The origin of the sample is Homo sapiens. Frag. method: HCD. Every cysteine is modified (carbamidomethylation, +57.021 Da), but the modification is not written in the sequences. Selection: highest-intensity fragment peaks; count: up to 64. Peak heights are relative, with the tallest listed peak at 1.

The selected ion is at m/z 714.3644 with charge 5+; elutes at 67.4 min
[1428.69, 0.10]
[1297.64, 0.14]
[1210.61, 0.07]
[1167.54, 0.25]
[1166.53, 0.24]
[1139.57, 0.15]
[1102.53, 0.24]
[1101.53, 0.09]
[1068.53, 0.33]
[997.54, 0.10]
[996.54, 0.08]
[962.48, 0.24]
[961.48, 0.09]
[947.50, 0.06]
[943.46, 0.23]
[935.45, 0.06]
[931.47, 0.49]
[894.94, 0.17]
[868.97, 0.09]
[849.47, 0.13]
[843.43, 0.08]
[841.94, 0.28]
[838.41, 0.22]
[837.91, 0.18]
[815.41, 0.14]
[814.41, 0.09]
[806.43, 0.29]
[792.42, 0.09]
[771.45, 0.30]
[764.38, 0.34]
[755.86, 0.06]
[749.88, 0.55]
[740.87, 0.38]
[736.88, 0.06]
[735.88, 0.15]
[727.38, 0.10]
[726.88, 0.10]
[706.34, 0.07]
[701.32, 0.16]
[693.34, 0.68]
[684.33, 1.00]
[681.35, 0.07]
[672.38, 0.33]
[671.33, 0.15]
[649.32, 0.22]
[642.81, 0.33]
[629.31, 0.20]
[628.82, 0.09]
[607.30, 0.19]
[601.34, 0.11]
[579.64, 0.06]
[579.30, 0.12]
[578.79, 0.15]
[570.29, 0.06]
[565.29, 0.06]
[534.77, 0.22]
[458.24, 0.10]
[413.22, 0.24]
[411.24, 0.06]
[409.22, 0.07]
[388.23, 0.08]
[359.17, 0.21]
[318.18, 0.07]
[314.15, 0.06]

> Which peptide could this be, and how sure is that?
SLQLRGGHFCGATLIAPNFVMSAAHCVANVNVR (confidence 0.99)

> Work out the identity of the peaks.
internal PNF = 359.17, y(3) = 388.23, internal PNFV = 458.24, y(9)++ = 534.77, y(10)++ = 570.29, b(10)++ = 578.79, y(5) = 601.34, b(11)++ = 607.30, y(17)+++ = 629.31, b(12)++ = 642.81, y(12)++ = 649.32, y(6) = 672.38, b(13)-H2O++ = 684.33, b(13)++ = 693.34, y(13)-NH3++ = 706.34, b(14)-H2O++ = 740.87, b(14)++ = 749.88, y(14)-NH3++ = 755.86, y(14)++ = 764.38, y(7) = 771.45, b(15)++ = 806.43, y(15)++ = 837.91, y(15)++ isotope = 838.41, b(16)++ = 841.94, b(8) = 849.47, y(16)++ = 894.94, y(8) = 931.47, y(17)++ = 943.46, b(18)++ = 947.50, b(9) = 996.54, b(9) isotope = 997.54, y(9) = 1068.53, y(10) = 1139.57, y(11) = 1210.61, y(12) = 1297.64, y(13) = 1428.69
Likely interfering peptide: FLGM(ox)FLYEYAR (2+, m/z 713.35): b(3) = 318.18, y(3) = 409.22, y(5) = 701.32, y(6) = 814.41, y(7) = 961.48